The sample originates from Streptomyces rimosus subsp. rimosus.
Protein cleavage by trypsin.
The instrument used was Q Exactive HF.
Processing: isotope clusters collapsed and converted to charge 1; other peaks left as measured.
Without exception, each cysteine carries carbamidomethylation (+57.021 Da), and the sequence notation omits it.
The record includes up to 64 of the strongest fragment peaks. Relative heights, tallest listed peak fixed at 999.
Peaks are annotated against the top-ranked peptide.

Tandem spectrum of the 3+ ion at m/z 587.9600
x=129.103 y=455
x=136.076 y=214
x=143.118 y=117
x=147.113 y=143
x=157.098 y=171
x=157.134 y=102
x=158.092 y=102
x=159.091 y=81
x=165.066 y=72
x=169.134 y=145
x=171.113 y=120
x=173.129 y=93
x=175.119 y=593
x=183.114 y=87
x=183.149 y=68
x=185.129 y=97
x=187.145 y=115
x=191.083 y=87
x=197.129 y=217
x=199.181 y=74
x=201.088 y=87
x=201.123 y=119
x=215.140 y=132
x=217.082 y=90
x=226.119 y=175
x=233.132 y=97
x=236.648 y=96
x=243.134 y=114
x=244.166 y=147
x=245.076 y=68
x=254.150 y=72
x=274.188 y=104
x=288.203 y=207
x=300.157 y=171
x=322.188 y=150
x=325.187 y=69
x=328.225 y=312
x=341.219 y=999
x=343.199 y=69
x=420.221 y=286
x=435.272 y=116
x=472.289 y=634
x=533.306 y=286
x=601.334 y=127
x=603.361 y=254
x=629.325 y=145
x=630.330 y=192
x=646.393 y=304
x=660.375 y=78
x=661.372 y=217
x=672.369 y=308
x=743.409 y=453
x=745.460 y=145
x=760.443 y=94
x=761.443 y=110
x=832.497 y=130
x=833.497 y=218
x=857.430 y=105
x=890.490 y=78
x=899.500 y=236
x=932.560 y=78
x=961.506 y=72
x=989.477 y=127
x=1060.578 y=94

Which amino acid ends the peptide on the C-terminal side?
Arginine, R.

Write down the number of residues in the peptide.
Residues: 17.

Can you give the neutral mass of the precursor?
1760.858 Da, from (m/z − 1.00728) × 3.

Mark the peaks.
472.289: y(4); 175.119: y(1); 129.103: a(2); 743.409: y(7); 672.369: y(6); 899.500: y(9); 288.203: y(2); 226.119: b(3)-H2O; 157.098: b(2); 601.334: y(5); 158.092: y(1)-NH3; 236.648: y(4)++

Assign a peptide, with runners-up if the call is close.
GVSEFDEVGVAAEPSLR (prob. 99%)

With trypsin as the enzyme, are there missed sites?
Missed sites: 0.